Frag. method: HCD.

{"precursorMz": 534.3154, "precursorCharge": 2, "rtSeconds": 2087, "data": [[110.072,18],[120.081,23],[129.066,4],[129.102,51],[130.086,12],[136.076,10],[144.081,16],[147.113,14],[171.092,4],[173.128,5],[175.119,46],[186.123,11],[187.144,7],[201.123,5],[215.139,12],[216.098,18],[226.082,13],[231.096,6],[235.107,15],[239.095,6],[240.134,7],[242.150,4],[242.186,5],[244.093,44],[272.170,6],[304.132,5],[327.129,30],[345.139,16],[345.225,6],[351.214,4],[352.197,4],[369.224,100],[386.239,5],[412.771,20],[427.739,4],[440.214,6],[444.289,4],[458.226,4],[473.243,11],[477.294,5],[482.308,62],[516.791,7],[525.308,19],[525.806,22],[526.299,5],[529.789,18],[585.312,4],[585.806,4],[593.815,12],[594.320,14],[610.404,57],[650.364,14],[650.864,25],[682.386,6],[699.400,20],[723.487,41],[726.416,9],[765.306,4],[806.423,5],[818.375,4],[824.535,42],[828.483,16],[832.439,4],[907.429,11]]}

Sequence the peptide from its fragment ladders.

The neutral mass of the precursor (m/z 534.3154, 2+) is 1066.616 Da.

The y-ion series, read from the C-terminus, with a start of 19.018 (water plus a proton):
y1 175.119: +156.101 = R
y2 272.170: +97.051 = P
y3 369.224: +97.054 = P
y4 482.308: +113.084 = L/I
y5 610.404: +128.096 = K
y6 723.487: +113.083 = L/I
y7 824.535: +101.048 = T
Last y ion to MH+: 243.09 = a gap, perhaps D + Q, or E + N, or G + W

With a proton (1.007) as the starting point, the b ladder from the N-terminus reads:
b2 244.093: +243.086 = a gap, perhaps D + Q, or E + N, or G + W
b3 345.139: +101.046 = T
b4 458.226: +113.087 = L/I
b6 699.400: +241.174 = a gap, perhaps K + L/I
MH+ minus water minus the last b ion: 350.21 = a gap, not read here

The steps fix (243.086 Da)TLKLPPR, where a mass stands for residues that they leave open. Any L could be I.

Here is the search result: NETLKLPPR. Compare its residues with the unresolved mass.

NE accounts for the 243.086 gap (calc. 243.086).
Whole peptide: calculated 1066.613 Da, measured 1066.616.

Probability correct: 0.99
Ion assignments:
  175.119 y1
  272.170 y2
  369.224 y3
  482.308 y4
  610.404 y5
  723.487 y6
  824.535 y7
  412.771 y7++
  477.294 y8++
  244.093 b2
  345.139 b3
  458.226 b4
  699.400 b6
  351.214 y3-H2O
  352.197 y3-NH3
  226.082 b2-H2O
  327.129 b3-H2O
  440.214 b4-H2O
  216.098 a2
  525.308 prec-H2O++
  525.806 prec-NH3++
  187.144 int TL-CO
  215.139 int TL
  231.096 int ET
  242.186 int LK